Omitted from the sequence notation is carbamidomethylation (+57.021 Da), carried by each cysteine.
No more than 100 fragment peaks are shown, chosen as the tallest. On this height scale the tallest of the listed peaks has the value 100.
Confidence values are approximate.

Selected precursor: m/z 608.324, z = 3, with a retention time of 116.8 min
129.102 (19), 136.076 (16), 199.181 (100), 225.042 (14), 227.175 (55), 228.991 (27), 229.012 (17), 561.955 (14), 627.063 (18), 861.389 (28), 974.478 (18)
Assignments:
861.39 → y6
974.48 → y7 +L
227.18 → b2 +LI
199.18 → a2
136.08 → imm. Y
ID: LILLDGSHLYMQTYR, probability 60%
Measured neutral mass: 1821.950 Da

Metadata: Derived from Caenorhabditis elegans. Protein digestion was performed with trypsin. Run on Q Exactive HF, fragmented with HCD.